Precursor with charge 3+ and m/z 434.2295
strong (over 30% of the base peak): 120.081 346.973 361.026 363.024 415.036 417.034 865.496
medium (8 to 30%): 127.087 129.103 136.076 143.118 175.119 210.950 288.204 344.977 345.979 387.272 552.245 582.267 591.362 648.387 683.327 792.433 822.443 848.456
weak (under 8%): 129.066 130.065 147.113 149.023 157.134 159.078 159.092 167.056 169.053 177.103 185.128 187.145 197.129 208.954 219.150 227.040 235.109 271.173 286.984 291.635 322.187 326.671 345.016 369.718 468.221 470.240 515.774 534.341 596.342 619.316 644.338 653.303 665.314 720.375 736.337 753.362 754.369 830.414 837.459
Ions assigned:
120.081	imm. F
175.119	y1
271.173	y2-NH3
288.204	y2
291.635	b5^2
387.272	y3
468.221	b4
534.341	y4
582.267	b5
591.362	y5
648.387	y6
653.303	b6
Shortlist:
1) SSH(+57.02)VNAGGFVLR	more likely than not, 65%
2) (+57.02)-SSHVNAGGFVLR	less likely, 5%
3) none of these	less likely, 30%
Too few site-determining ions to place the modification firmly.
Precursor neutral mass: 1299.667 Da

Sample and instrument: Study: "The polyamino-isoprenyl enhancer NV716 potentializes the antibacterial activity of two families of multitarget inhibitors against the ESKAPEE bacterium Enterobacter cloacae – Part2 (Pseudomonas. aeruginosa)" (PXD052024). The sample originates from Pseudomonas aeruginosa BWHPSA046. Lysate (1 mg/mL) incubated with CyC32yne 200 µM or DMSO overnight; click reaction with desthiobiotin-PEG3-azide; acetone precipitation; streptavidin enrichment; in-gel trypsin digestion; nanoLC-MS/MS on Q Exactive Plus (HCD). Experimental condition: strain: PAO1; material: total cell lysate; extract: streptavidin enrichment of desthiobiotin-clicked proteins. The digesting enzyme was trypsin. The experiment used Q Exactive Plus as its mass spectrometer. The software merged each recognised isotope cluster into one peak at charge 1.